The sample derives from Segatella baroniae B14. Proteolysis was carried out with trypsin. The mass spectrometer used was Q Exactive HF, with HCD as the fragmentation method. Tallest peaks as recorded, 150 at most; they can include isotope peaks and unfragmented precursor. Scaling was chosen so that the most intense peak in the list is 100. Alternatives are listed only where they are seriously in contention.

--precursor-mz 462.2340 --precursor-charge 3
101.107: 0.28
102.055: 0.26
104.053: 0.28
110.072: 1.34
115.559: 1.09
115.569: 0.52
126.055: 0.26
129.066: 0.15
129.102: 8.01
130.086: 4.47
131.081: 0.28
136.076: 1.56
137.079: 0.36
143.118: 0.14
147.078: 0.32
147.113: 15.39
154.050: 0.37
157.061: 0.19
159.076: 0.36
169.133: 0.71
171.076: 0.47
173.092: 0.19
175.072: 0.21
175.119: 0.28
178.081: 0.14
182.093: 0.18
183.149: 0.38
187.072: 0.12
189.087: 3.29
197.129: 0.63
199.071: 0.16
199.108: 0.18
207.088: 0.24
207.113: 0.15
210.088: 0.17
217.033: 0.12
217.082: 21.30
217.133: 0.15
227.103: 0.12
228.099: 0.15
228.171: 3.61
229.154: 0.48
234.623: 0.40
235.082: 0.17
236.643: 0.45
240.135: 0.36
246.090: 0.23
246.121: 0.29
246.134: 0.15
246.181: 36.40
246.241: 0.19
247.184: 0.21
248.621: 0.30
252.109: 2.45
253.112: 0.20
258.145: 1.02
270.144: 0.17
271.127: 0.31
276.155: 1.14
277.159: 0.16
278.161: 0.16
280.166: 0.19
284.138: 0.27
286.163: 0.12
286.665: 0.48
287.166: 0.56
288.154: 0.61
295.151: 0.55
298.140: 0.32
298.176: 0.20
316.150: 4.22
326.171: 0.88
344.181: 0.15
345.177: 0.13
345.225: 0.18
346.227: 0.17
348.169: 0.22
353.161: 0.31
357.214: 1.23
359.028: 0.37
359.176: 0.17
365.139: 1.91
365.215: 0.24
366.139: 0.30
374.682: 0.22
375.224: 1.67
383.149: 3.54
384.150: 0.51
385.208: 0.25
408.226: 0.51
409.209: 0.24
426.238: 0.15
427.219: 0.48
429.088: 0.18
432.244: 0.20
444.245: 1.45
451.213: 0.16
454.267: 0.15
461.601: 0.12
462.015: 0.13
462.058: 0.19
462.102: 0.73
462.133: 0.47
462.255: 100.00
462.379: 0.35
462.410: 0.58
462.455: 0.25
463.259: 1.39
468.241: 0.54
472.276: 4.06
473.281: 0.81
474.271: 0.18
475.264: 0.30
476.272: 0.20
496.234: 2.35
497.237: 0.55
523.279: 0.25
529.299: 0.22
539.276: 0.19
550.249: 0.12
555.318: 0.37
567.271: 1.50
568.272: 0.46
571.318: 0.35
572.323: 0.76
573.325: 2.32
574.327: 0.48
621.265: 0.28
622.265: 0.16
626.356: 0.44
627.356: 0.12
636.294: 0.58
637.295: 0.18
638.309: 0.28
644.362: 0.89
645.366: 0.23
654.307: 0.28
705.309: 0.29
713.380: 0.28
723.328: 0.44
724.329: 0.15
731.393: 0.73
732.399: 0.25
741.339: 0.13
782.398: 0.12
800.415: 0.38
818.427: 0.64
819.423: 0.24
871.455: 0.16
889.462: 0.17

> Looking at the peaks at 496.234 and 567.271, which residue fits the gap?
Observed difference: 71.037. Matching residue: alanine (A). Residue mass: 71.037.

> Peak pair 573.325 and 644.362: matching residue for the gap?
Gap: 71.037 | Match: alanine (A) | Residue mass: 71.037

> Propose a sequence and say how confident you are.
HNMIASSATPVEK
Estimated probability: 0.99
Next best: none found

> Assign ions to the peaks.
147.11: y1+; 276.16: y2+; 375.22: y3+; 472.28: y4+; 236.64: y4++; 573.33: y5+; 287.17: y5++; 644.36: y6+; 731.39: y7+; 818.43: y8+; 889.46: y9+; 252.11: b2+; 383.15: b3+; 496.23: b4+; 248.62: b4++; 567.27: b5+; 284.14: b5++; 654.31: b6+; 741.34: b7+; 129.10: y1-H2O+; 130.09: y1-NH3+; 258.15: y2-H2O+; 357.21: y3-H2O+; 454.27: y4-H2O+; 555.32: y5-H2O+; 278.16: y5-H2O++; 626.36: y6-H2O+; 713.38: y7-H2O+; 800.42: y8-H2O+; 871.46: y9-H2O+; 235.08: b2-NH3+; 365.14: b3-H2O+; 550.25: b5-NH3+; 636.29: b6-H2O+; 723.33: b7-H2O+; 468.24: a4+; 539.28: a5+; 270.14: ATP internal; 280.17: TPV-H2O internal; 298.18: TPV internal; 326.17: PVE internal; 359.18: NMI internal; 427.22: TPVE internal; 101.11: imm. K; 102.06: imm. E; 104.05: imm. M; 110.07: imm. H; 253.11: b2+ 13C; 277.16: y2+ 13C; 366.14: b3-H2O+ 13C; 384.15: b3+ 13C; 473.28: y4+ 13C; 497.24: b4+ 13C; 568.27: b5+ 13C; 574.33: y5+ 13C; 627.36: y6-H2O+ 13C; 637.30: b6-H2O+ 13C; 645.37: y6+ 13C; 724.33: b7-H2O+ 13C; 732.40: y7+ 13C; 819.42: y8+ 13C

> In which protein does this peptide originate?
Uncharacterized protein (PBR_2486, D8DZC6), residues 467 to 479.

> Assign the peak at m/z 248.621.
m/z 248.621 is identified as b4++, representing the first 4 residues (HNMI), charge 2+.

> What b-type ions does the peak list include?
b2, b3, b4, b5, b6 and b7.

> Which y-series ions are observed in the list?
y1, y2, y3, y4, y5, y6, y7, y8 and y9.